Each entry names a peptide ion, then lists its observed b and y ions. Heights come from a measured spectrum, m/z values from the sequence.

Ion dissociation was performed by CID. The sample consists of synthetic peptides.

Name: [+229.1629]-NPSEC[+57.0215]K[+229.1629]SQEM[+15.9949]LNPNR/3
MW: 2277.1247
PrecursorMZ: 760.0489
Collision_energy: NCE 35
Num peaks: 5
344.213 67 b1
695.363 33 b8++
946.966 67 b12++
967.967 100 y14++
1052.514 33 b14++

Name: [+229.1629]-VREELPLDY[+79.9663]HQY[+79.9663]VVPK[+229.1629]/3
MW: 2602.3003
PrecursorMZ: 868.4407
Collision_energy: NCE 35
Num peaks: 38
372.216 2 b4++
376.276 12 y1
428.758 2 b5++
473.328 100 y2
477.285 3 b6++
485.340 5 b2
521.780 2 y6++
533.827 4 b7++
572.397 24 y3
590.310 7 y7++
591.340 44 b8++
614.382 6 b3
671.465 26 y4
711.825 50 y8++
712.855 6 b9++
743.425 20 b4
769.338 7 y9++
781.384 10 b10++
825.880 18 y10++
845.414 22 b11++
856.509 32 b5
874.407 2 y11++
914.495 12 y5
930.949 7 y12++
953.562 8 b6
966.928 15 b12++
995.470 1 y13++
1016.463 64 b13++
1042.554 1 y6
1059.991 2 y14++
1066.646 73 b7
1114.523 1 b15++
1138.042 3 y15++
1179.612 3 y7
1181.673 35 b8
1422.642 6 y8
1424.702 4 b9
1561.761 3 b10

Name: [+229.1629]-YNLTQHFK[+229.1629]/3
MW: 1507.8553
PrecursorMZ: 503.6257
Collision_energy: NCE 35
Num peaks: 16
330.705 53 y3++
376.276 59 y1
393.234 3 b1
394.734 2 y4++
445.258 4 y5++
493.766 17 b6++
507.276 10 b2
523.344 100 y2
558.822 5 y7++
567.301 20 b7++
620.361 22 b3
660.403 37 y3
721.408 21 b4
788.462 3 y4
849.467 49 b5
986.526 1 b6

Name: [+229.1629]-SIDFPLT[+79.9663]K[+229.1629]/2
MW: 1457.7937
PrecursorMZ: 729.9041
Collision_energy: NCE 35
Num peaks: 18
317.202 4 b1
376.276 51 y1
384.217 5 y4++
430.286 7 b2
457.751 3 y5++
515.265 7 y6++
545.313 100 b3
557.290 6 y2
571.807 5 y7++
670.374 11 y3
692.382 38 b4
767.427 19 y4
789.434 1 b5
902.518 7 b6
914.495 43 y5
1029.522 3 y6
1083.532 2 b7
1142.606 1 y7

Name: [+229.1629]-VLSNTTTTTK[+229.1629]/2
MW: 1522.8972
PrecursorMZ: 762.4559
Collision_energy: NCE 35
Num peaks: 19
329.239 64 b1
376.276 58 y1
442.323 27 b2
477.323 30 y2
529.355 18 b3
578.371 27 y3
598.340 3 y9++
643.398 24 b4
679.419 27 y4
744.445 100 b5
780.466 24 y5
845.493 18 b6
881.514 24 y6
946.541 18 b7
995.557 24 y7
1047.588 15 b8
1082.589 67 y8
1148.636 21 b9
1195.673 82 y9

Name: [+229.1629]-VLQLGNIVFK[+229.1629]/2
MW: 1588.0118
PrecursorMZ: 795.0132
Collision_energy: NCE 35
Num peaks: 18
329.239 44 b1
376.276 38 y1
442.323 34 b2
523.344 74 y2
570.381 83 b3
622.413 68 y3
683.465 60 b4
735.497 20 y4
740.487 21 b5
849.540 19 y5
854.530 36 b6
906.561 100 y6
967.614 52 b7
1019.645 59 y7
1066.682 54 b8
1147.704 37 y8
1213.751 25 b9
1260.788 57 y9

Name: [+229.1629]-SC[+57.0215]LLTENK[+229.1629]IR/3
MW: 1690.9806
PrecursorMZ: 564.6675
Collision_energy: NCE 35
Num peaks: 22
175.119 15 y1
288.203 4 y2
317.202 5 b1
323.234 3 y3++
380.256 100 y4++
444.777 5 y5++
477.233 27 b2
495.301 10 y6++
551.843 10 y7++
590.317 36 b3
608.385 10 y8++
645.461 3 y3
688.400 12 y9++
702.900 63 b8++
703.401 67 b4
759.504 79 y4
804.449 10 b5
888.546 3 y5
933.491 23 b6
989.594 7 y6
1047.534 1 b7
1102.678 3 y7

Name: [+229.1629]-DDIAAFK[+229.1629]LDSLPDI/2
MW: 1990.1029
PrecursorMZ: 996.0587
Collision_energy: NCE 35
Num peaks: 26
344.182 3 y3
345.197 4 b1
460.224 18 b2
573.308 6 b3
610.358 9 b7++
644.345 7 b4
666.900 6 b8++
715.382 9 b5
724.414 82 b9++
767.930 54 b10++
823.964 3 y13++
824.472 89 b11++
862.451 5 b6
872.998 6 b12++
930.511 100 b13++
1129.667 4 y8
1219.709 3 b7
1276.735 4 y9
1332.793 2 b8
1347.772 4 y10
1418.809 4 y11
1447.820 3 b9
1531.893 6 y12
1534.852 2 b10
1646.920 2 y13
1647.936 6 b11

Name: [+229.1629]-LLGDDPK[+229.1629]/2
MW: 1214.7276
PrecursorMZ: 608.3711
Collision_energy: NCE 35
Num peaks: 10
343.254 7 b1
376.276 4 y1
456.338 5 b2
473.328 100 y2
513.360 2 b3
588.355 7 y3
628.387 18 b4
743.414 87 b5
760.404 4 y5
873.488 4 y6

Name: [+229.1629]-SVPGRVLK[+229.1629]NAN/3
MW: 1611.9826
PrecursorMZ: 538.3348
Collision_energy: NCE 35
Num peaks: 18
317.202 27 b1
318.141 5 y3
363.727 91 b5++
413.261 18 b6++
416.271 100 b2
444.279 9 y6++
469.803 9 b7++
513.323 18 b3
522.330 23 y7++
570.345 32 b4
599.367 55 y9++
648.432 14 b8++
648.901 36 y10++
675.399 27 y4
705.453 5 b9++
740.972 18 b10++
788.483 18 y5
887.551 14 y6

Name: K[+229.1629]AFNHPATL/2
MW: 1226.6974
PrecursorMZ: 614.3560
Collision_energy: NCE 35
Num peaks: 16
233.150 8 y2
269.653 8 y5++
326.674 1 y6++
400.208 23 y7++
401.239 47 y4
414.240 31 b5++
429.302 3 b2
462.766 12 b6++
498.285 76 b7++
538.298 5 y5
548.809 66 b8++
576.371 7 b3
652.341 2 y6
690.414 17 b4
799.410 9 y7
827.473 100 b5